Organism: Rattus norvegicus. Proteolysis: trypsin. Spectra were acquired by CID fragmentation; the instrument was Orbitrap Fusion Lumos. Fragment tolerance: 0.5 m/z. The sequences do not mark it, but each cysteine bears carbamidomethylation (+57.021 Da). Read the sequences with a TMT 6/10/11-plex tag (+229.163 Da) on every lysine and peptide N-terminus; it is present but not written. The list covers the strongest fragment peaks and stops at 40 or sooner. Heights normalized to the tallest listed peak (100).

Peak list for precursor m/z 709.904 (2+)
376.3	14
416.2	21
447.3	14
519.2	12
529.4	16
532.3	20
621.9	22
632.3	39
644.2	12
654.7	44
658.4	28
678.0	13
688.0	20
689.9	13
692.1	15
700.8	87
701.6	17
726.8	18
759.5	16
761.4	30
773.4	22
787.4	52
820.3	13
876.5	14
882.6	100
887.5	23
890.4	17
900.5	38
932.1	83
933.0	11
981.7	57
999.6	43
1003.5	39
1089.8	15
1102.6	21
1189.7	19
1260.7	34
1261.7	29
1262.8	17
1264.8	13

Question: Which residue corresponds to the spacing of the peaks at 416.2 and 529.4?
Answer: Here the gap is 113.2, a match for leucine or isoleucine (L/I) with its residue mass of 113.1.

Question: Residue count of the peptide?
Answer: 11 amino acid residues.

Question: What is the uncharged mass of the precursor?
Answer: Taking the proton mass 1.00728 off the m/z and then multiplying by 2 gives 1417.793 Da.

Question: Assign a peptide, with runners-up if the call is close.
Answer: SVLEELVSTGR [99%]

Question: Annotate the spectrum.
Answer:
416.2 b2
519.2 y5
529.4 b3
632.3 y6
658.4 b4
700.8 p-H2O++
761.4 y7
787.4 b5
890.4 y8
900.5 b6
999.6 b7
1003.5 y9
1102.6 y10

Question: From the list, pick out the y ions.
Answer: y5, y6, y7, y8, y9 and y10.

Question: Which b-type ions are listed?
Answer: b2, b3, b4, b5, b6 and b7.